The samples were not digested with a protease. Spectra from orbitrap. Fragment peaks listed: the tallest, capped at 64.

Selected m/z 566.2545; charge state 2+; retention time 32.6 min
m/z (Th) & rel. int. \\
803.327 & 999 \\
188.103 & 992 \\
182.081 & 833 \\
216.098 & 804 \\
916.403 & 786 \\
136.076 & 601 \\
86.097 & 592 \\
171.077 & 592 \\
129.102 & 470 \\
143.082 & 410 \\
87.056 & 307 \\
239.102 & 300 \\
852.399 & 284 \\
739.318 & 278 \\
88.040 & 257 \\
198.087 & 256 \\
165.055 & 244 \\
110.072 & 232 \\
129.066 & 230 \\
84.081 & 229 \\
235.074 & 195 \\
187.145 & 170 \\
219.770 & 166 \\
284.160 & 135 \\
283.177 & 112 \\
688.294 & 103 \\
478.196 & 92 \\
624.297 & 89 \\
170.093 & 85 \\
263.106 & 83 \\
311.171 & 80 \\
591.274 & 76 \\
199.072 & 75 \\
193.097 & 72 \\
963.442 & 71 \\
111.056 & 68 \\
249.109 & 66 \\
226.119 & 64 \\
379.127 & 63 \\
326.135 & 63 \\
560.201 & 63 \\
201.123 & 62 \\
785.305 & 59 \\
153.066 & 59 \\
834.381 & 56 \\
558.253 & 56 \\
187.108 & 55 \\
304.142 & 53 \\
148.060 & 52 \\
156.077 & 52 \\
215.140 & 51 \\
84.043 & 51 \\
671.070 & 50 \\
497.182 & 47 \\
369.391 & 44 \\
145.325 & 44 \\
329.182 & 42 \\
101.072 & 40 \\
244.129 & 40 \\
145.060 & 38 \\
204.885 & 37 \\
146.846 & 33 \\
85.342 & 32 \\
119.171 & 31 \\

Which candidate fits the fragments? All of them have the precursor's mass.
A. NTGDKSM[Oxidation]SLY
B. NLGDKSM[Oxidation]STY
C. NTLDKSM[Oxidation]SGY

Answer: C
b and y ions matched: 3 for A, 1 for B and 9 for C.

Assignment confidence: almost certain, 99%
Identified fragments: y7 at 803.327, a2 at 188.103, y1 at 182.081, b2 at 216.098, y8 at 916.403, imm. Y at 136.076, imm. L/I at 86.097, a1 at 87.056, y2 at 239.102, imm. D at 88.040, b2-H2O at 198.087, imm. K-NH3 at 84.081, internal SM[Oxidation] at 235.074, internal TL-CO at 187.145, y6 at 688.294, internal DKSM[Oxidation] at 478.196, y6-CH4SO at 624.297, b3-H2O at 311.171, b2-NH3 at 199.072, internal SM[Oxidation]SG at 379.127, y3 at 326.135, y5 at 560.201, y7-H2O at 785.305, internal TL at 215.140, b3 at 329.182, internal DK at 244.129, internal SG at 145.060